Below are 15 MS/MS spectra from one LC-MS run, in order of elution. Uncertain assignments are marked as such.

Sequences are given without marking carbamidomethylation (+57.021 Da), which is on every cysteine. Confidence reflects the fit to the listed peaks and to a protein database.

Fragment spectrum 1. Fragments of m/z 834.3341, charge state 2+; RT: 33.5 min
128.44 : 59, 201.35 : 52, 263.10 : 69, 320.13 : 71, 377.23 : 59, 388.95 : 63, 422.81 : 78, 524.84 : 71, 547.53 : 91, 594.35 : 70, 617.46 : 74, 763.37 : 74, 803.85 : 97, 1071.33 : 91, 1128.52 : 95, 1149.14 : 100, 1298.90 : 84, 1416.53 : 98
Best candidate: DFGLDCDEHSTESR
Assignment confidence: tentative
Ions assigned: 263.10: b(2), 320.13: b(3)

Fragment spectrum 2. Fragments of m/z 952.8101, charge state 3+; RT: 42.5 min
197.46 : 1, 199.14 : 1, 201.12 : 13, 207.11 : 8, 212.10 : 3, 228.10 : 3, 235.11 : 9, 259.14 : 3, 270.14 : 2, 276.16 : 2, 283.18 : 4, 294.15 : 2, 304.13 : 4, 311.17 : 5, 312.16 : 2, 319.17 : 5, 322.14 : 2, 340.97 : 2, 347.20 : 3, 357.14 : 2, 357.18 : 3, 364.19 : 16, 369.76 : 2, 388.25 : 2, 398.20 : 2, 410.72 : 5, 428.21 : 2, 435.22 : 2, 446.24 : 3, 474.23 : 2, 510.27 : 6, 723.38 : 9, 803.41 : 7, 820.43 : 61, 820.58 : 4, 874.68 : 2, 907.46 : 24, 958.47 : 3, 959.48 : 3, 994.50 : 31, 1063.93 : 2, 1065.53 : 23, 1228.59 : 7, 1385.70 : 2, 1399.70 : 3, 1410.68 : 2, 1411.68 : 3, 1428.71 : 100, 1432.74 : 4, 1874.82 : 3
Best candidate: unassigned

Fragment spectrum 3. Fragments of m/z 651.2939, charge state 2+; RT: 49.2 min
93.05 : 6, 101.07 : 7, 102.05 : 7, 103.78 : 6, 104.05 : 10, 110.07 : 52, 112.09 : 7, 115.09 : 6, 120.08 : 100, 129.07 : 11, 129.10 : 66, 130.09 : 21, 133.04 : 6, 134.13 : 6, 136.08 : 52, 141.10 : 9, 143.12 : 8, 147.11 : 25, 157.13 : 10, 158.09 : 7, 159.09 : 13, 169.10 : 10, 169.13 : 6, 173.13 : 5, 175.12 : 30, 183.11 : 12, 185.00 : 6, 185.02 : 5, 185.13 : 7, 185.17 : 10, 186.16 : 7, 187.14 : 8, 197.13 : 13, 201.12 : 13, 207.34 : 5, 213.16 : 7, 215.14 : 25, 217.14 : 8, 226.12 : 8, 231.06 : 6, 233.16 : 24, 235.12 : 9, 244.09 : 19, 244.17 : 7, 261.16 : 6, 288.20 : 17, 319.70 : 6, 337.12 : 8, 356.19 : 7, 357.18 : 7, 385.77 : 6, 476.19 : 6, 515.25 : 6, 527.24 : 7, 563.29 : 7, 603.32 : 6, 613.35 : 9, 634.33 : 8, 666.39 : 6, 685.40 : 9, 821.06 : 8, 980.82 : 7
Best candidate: unknown

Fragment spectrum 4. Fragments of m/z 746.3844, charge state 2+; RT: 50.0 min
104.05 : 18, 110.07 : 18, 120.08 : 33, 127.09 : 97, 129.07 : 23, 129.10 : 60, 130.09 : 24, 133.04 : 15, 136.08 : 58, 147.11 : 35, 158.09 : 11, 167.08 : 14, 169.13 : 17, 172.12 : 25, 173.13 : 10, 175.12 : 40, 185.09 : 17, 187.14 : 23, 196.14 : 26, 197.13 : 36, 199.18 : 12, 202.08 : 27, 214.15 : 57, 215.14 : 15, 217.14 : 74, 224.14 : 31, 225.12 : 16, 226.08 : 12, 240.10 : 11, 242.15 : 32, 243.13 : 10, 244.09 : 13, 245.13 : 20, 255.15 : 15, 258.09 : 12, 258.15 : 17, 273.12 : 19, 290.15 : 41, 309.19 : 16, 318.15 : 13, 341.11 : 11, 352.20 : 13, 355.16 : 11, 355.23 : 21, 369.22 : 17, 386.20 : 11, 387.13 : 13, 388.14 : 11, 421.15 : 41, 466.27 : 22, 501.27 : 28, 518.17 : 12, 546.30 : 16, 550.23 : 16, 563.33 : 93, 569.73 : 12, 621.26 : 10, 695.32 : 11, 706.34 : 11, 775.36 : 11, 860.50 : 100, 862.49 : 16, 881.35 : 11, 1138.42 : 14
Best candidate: MISNADPSIPPPPR
Assignment confidence: fairly confident
Calculated mass: 1490.7551 Da
From protein: Epidermal growth factor receptor kinase substrate 8 (EPS8, Q12929)
Ions assigned: 104.05: immonium M, 158.09: y(1)-NH3, 175.12: y(1), 217.14: a(2), 245.13: b(2), 255.15: y(2)-NH3, 273.12: internal SNA, 352.20: y(3)-NH3, 369.22: y(3), 466.27: y(4), 546.30: y(5)-NH3, 563.33: y(5), 860.50: y(8)

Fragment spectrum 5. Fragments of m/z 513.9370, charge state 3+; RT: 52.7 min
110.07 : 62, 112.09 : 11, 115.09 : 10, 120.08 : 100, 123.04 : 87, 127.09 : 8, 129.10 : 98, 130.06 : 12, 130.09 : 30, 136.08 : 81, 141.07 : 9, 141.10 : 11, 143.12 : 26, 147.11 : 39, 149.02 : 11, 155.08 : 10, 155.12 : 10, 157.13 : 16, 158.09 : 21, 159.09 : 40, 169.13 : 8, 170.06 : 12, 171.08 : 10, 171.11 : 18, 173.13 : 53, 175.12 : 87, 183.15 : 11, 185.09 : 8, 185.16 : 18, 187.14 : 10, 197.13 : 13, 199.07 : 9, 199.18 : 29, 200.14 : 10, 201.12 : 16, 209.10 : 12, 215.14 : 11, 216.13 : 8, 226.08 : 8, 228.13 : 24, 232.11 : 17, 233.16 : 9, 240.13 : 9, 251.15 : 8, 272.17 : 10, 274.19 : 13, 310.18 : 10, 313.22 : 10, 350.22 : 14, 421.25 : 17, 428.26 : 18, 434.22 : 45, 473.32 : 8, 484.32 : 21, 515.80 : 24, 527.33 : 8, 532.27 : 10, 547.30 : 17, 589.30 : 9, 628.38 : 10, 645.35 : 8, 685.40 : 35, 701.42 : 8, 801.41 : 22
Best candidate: VIHALSENELCVR
Assignment confidence: confident
Calculated mass: 1538.7875 Da
From protein: DnaJ homolog subfamily C member 13 (DNAJC13, O75165)
Ions assigned: 110.07: immonium H, 112.09: immonium R-NH3, 158.09: y(1)-NH3, 175.12: y(1), 185.16: a(2), 274.19: y(2), 350.22: b(3), 421.25: b(4), 434.22: y(3), 547.30: y(4)

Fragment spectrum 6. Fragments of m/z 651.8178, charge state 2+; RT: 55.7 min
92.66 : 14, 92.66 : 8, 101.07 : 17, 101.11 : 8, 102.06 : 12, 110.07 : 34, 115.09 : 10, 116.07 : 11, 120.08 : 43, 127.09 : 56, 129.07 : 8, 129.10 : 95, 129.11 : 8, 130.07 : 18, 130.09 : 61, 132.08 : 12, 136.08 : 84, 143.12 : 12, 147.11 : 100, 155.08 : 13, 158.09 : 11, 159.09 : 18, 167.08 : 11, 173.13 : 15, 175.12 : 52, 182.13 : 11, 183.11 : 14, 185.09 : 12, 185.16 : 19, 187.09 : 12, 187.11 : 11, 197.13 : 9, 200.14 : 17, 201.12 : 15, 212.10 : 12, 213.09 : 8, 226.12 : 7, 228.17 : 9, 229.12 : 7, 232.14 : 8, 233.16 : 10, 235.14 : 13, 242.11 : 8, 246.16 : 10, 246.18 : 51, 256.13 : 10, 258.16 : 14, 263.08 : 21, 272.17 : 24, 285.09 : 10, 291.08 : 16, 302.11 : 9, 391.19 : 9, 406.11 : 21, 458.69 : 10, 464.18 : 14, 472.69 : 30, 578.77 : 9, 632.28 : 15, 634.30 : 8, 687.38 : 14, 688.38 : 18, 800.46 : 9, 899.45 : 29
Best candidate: no peptide assigned

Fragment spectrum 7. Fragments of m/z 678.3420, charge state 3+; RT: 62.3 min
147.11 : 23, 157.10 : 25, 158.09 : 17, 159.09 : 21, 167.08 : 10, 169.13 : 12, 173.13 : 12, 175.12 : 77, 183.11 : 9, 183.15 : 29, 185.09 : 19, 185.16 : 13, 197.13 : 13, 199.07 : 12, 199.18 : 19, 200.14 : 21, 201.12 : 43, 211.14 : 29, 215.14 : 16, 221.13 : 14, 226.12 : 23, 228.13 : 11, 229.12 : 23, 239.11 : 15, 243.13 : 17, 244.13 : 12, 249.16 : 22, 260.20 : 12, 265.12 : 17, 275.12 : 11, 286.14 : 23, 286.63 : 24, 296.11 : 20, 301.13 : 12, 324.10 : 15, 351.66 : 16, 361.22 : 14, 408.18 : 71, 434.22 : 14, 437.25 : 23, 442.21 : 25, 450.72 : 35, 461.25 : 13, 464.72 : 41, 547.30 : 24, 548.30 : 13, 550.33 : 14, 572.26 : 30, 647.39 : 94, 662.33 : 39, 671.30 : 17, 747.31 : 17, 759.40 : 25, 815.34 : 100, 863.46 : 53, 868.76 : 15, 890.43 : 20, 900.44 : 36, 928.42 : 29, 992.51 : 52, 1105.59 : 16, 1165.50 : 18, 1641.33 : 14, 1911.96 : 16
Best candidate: YRHDENILESEPIVYR
Assignment confidence: confident
Calculated mass: 2032.0014 Da
From protein: Enhancer of mRNA-decapping protein 3 (EDC3, Q96F86)
Ions assigned: 158.09: y(1)-NH3, 175.12: y(1), 183.15: internal PI-CO, 200.14: internal NI-CO, 211.14: internal PI, 215.14: internal LE-CO, 228.13: internal NI, 229.12: b(3)^2, 243.13: internal LE, 286.63: b(4)^2, 408.18: b(6)^2, 437.25: y(3), 464.72: b(7)^2, 550.33: y(4), 572.26: b(4), 647.39: y(5), 759.40: y(6)-NH3, 815.34: b(6), 863.46: y(7), 900.44: a(7), 928.42: b(7), 992.51: y(8), 1105.59: y(9)
Another precursor seems to contribute: SPCYIDKDCDLDIVCR, 3+, precursor 676.97. Ions: 185.09: b(2), 434.22: y(3), 547.30: y(4), 662.33: y(5), 1165.50: y(9)

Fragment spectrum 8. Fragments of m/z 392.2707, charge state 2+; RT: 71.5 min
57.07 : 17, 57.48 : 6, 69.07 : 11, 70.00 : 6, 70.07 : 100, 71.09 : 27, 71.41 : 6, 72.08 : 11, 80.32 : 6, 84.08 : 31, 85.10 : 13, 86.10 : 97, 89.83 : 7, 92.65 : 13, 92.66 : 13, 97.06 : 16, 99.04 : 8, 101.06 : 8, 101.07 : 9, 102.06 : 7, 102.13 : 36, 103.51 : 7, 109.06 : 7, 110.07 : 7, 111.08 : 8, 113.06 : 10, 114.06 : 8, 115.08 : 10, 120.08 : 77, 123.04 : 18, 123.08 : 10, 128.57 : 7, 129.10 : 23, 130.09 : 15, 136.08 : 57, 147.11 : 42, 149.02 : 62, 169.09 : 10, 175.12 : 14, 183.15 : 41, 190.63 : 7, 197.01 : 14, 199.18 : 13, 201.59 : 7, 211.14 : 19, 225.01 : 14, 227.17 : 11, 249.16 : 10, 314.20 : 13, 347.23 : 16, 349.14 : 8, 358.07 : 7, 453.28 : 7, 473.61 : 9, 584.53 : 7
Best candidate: no peptide assigned

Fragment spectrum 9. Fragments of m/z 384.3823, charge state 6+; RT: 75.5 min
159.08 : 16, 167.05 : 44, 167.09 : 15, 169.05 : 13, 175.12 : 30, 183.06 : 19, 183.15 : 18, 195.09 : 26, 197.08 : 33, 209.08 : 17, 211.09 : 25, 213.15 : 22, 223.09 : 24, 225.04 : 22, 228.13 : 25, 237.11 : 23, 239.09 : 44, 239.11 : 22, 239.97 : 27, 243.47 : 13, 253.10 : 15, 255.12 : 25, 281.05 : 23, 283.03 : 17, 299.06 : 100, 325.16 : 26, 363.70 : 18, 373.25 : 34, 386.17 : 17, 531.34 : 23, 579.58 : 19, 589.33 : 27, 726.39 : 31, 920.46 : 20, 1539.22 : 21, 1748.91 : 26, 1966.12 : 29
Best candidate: AGVLPLLTGAITHHGHHTDVVR
Assignment confidence: fairly confident
Calculated mass: 2300.2502 Da
From protein: Armadillo repeat-containing protein 6 (ARMC6, Q6NXE6)
Ions assigned: 175.12: y(1), 228.13: b(3), 363.70: y(6)^2, 373.25: y(3), 589.33: y(5), 726.39: y(6), 920.46: y(8)

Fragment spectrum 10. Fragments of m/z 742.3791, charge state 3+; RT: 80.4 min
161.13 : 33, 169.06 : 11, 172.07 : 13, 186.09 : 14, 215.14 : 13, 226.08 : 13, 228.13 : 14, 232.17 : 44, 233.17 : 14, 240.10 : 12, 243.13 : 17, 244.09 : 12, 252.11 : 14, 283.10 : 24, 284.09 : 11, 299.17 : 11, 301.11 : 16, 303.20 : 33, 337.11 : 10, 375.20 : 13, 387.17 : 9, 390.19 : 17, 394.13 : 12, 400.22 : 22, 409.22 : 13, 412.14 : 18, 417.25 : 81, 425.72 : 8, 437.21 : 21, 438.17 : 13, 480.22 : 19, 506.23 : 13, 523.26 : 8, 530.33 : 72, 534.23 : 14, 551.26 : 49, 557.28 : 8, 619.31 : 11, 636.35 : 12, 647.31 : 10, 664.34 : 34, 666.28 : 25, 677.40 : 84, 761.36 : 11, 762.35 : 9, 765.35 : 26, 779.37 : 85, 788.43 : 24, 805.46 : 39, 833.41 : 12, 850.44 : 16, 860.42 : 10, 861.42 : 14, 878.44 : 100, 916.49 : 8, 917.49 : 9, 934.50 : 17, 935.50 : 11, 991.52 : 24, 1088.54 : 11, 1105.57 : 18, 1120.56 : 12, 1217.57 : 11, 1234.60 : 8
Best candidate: GSSYREGLTPVLSLLTECSR
Assignment confidence: tentative
Lower-ranked matches: GSSYREGLTPVSLLLTECSR - doubtful
Ions assigned (top candidate): 523.26: a(5), 534.23: b(5)-NH3, 551.26: b(5), 765.35: y(6), 860.42: y(7)-H2O, 861.42: y(7)-NH3, 878.44: y(7)

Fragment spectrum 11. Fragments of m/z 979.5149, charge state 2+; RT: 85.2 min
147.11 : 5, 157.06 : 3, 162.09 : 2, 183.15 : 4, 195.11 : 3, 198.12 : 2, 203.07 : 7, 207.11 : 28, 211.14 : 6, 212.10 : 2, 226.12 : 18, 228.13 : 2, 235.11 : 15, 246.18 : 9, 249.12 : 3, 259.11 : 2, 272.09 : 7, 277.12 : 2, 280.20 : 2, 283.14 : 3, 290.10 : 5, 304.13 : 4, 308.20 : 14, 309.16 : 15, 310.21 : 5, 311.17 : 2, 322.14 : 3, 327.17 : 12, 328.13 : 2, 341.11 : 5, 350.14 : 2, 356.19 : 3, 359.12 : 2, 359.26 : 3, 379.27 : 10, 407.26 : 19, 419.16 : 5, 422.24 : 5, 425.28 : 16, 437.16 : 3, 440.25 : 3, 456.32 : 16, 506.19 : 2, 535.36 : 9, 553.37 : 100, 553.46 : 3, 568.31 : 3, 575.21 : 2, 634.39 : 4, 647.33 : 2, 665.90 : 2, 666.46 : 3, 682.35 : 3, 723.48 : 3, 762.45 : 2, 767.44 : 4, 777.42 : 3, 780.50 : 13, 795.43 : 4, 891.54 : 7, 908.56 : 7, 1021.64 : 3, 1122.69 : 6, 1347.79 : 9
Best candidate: SFSDSSPQTIQGGLPPLVK
Assignment confidence: confident
Calculated mass: 1957.0157 Da
From protein: Paraneoplastic antigen-like protein 5 (PNMA5, Q96PV4)
Ions assigned: 147.11: y(1), 183.15: internal LP-CO, 195.11: internal PP, 198.12: internal PQ-CO, 203.07: internal SD, 207.11: a(2), 211.14: internal LP, 226.12: internal PQ, 228.13: internal GGL, 235.11: b(2), 246.18: y(2), 272.09: internal SDS-H2O, 290.10: internal SDS, 304.13: b(3)-H2O, 308.20: internal LPP, 309.16: internal PQT-H2O, 310.21: internal PLV, 322.14: b(3), 327.17: internal PQT, 350.14: internal FSD, 356.19: internal IQGG, 359.26: y(3), 407.26: internal PPLV, 419.16: b(4)-H2O, 437.16: b(4), 440.25: internal PQTI, 456.32: y(4), 506.19: b(5)-H2O, 553.37: y(5), 568.31: internal PQTIQ, 665.90: y(13)-NH3^2, 666.46: y(6), 723.48: y(7), 780.50: y(8), 891.54: y(9)-NH3, 908.56: y(9), 1021.64: y(10), 1122.69: y(11), 1347.79: y(13)

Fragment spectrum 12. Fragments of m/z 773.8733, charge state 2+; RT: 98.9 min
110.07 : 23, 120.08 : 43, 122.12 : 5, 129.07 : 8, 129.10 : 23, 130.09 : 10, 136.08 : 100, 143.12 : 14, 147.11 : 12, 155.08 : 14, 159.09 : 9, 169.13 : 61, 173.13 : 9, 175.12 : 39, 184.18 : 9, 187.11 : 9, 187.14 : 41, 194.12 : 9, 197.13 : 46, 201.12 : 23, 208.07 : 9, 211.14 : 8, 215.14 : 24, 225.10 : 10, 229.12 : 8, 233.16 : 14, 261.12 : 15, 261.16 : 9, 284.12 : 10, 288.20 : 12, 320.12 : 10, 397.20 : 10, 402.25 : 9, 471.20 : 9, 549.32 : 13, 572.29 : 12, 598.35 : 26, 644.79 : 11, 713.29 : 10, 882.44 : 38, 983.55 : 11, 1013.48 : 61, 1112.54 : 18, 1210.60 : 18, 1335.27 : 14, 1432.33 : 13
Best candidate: SSYPVMGFEFQVR
Assignment confidence: confident
Calculated mass: 1545.7286 Da
From protein: WD repeat and FYVE domain-containing protein 1 (WDFY1, Q8IWB7)
Ions assigned: 120.08: immonium F, 136.08: immonium Y, 175.12: y(1), 320.12: b(3)-H2O, 402.25: y(3), 549.32: y(4), 882.44: y(7), 1013.48: y(8), 1112.54: y(9)

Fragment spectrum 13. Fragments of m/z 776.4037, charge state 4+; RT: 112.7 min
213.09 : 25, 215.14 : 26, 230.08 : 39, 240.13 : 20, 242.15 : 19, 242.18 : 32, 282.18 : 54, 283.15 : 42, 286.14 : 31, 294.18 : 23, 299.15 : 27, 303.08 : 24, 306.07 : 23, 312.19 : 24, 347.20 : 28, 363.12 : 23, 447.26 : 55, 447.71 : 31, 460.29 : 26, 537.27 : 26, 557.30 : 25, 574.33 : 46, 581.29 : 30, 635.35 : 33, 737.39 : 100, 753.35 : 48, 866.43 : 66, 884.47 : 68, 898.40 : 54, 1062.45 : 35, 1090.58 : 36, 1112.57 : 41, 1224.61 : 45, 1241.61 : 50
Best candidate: LKAPPKPCAGNQGTQITVEDLFYNIATR
Assignment confidence: fairly confident
Calculated mass: 3101.5968 Da
From protein: DNA mismatch repair protein Mlh1 (MLH1, P40692)
Ions assigned: 242.18: b(2), 347.20: y(3), 460.29: y(4), 557.30: y(5)-NH3, 574.33: y(5), 737.39: y(6), 884.47: y(7), 1112.57: y(9), 1224.61: y(10)-NH3, 1241.61: y(10)

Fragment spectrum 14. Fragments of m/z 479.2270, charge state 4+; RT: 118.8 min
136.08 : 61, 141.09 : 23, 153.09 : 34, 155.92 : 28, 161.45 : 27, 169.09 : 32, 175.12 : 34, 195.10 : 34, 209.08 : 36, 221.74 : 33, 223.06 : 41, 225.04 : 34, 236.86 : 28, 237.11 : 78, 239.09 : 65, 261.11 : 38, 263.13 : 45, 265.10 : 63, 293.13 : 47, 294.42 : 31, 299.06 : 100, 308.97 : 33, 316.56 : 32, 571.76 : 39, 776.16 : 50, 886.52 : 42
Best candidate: unknown

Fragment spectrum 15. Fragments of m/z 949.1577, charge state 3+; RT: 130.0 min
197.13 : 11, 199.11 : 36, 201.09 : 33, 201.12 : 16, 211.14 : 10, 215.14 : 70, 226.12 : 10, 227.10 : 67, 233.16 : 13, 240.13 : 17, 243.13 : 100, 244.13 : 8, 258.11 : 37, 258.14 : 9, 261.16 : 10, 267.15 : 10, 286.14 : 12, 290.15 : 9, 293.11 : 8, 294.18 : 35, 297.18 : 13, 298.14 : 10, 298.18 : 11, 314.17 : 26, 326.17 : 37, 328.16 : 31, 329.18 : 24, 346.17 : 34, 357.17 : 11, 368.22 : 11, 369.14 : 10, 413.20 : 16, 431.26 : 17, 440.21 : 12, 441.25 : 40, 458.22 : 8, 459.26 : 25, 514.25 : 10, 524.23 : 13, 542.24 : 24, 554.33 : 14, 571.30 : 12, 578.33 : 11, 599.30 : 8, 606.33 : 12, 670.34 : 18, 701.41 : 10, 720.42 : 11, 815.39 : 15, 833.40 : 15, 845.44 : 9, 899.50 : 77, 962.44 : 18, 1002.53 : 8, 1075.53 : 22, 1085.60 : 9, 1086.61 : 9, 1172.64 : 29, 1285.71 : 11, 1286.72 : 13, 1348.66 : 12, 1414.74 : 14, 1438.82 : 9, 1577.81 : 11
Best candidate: LEAEGVPEVSEKYEISSVPTFLFFK
Assignment confidence: confident
Calculated mass: 2844.4473 Da
From protein: Glutaredoxin-3 (GLRX3, O76003)
Ions assigned: 215.14: a(2), 243.13: b(2), 258.11: internal AEG, 286.14: internal EGV, 294.18: y(2), 298.18: internal VPT, 314.17: b(3), 326.17: internal VPE, 328.16: internal PTF-H2O, 346.17: internal PTF, 357.17: internal AEGV, 413.20: internal PEVS, 441.25: y(3), 459.26: internal PTFL, 542.24: internal PEVSE, 554.33: y(4), 571.30: a(6), 599.30: b(6), 606.33: internal PTFLF, 670.34: internal PEVSEK, 701.41: y(5), 899.50: y(7), 1002.53: y(17)-NH3^2, 1085.60: y(9), 1086.61: y(9) 13C, 1172.64: y(10), 1285.71: y(11), 1286.72: y(11) 13C, 1414.74: y(12), 1577.81: y(13)

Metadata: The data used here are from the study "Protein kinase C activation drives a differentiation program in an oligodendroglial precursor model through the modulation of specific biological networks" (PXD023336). The material is from Homo sapiens. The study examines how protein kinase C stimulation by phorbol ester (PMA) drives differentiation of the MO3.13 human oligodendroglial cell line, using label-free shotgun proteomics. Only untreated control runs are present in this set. Recorded for this sample: strain: MO3.13 oligodendroglial cell line; material: cells; treatment: untreated control; medium: DMEM high glucose with 10% FBS. Protease used: trypsin. Setup: Q Exactive, HCD.